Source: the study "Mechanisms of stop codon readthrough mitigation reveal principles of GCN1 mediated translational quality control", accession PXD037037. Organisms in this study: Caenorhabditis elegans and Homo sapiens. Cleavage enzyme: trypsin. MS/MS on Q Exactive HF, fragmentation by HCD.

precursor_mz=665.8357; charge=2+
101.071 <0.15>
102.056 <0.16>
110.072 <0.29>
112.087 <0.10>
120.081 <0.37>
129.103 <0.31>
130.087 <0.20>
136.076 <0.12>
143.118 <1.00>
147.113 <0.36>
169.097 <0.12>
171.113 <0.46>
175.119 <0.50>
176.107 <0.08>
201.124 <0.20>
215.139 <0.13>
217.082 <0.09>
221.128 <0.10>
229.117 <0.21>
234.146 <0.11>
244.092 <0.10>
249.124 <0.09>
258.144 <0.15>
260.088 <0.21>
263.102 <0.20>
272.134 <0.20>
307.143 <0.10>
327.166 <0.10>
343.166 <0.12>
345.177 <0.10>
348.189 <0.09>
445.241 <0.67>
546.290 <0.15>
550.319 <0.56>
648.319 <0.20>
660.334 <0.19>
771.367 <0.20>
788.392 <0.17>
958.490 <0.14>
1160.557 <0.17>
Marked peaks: [(101.071, "imm. Q"), (129.103, "y1-H2O+"), (130.087, "y1-NH3+"), (143.118, "a2+"), (147.113, "y1+"), (171.113, "b2+"), (201.124, "internal IS"), (234.146, "y2+"), (258.144, "b3+"), (260.088, "internal SDG"), (348.189, "y3+"), (445.241, "y4+"), (546.290, "y5+"), (660.334, "y6+"), (771.367, "y7-NH3+"), (788.392, "y7+"), (958.490, "y9+"), (1160.557, "y11+")]
Rank 1: GISDGLQNTPNSK (almost certain)
Formula: C54H91N17O22; Calculated monoisotopic mass: 1329.6525 Da; Mass error: +3.3 ppm; Intensity explained: 55%; Cleavages seen: 10 of 12; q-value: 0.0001; From protein: Protein tweety homolog (CELE_M28.8, Q21574); Measured neutral mass: 1329.657 Da